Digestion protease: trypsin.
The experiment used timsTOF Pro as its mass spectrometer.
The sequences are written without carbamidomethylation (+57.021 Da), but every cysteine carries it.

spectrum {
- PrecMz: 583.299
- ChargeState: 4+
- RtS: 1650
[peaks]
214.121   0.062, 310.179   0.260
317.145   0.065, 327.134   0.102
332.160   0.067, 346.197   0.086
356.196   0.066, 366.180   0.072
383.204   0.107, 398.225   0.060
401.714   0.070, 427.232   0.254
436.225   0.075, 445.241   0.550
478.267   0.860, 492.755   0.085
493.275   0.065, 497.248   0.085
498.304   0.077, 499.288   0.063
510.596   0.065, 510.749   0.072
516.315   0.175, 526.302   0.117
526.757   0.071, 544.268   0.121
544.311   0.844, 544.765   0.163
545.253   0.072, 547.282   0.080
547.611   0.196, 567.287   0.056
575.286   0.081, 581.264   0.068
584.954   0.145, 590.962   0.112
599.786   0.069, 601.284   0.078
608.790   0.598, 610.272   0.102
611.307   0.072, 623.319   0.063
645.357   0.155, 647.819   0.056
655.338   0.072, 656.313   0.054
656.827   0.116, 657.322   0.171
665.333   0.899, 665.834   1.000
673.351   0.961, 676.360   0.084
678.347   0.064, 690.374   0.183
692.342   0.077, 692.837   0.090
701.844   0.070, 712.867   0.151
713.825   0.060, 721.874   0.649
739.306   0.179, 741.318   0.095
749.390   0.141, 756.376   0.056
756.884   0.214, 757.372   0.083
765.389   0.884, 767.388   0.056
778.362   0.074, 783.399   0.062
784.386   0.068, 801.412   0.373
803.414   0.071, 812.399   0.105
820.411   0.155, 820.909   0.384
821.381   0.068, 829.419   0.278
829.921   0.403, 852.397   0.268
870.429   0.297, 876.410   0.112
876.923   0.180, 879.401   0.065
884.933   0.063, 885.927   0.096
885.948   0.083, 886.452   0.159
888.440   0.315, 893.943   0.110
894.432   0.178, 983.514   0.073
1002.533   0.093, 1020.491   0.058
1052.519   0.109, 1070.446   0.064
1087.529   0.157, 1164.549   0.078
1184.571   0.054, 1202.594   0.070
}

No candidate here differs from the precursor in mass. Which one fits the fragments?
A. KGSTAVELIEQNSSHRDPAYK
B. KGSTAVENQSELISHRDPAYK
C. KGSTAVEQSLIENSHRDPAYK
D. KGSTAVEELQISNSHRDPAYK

The answer is C.

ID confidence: very high
Peak assignments: 214.121 -> b5-H2O 2+, 310.179 -> y2, 317.145 -> int(GSTA), 332.160 -> int(PAY), 356.196 -> b4-H2O, 427.232 -> b5-H2O, 445.241 -> b5, 478.267 -> y4, 492.755 -> b10-NH3 2+, 510.596 -> y13 3+, 516.315 -> a6, 526.302 -> b6-H2O, 544.268 -> y9 2+, 544.311 -> b6, 575.286 -> y5-H2O, 599.786 -> y10-H2O 2+, 608.790 -> y10 2+, 645.357 -> a7, 655.338 -> b7-H2O, 665.333 -> y11 2+, 665.834 -> y11 2+ isotope, 673.351 -> b7, 712.867 -> y12-H2O 2+, 721.874 -> y12 2+, 749.390 -> y6, 756.884 -> y13-NH3 2+, 765.389 -> y13 2+, 783.399 -> b8-H2O, 784.386 -> b8-NH3, 801.412 -> b8, 820.411 -> y14-H2O 2+, 820.909 -> y14-NH3 2+, 829.419 -> y14 2+, 829.921 -> y14 2+ isotope, 870.429 -> b9-H2O, 884.933 -> y15-H2O 2+, 886.452 -> y7, 888.440 -> b9, 893.943 -> y15 2+, 983.514 -> b10-H2O, 1087.529 -> y9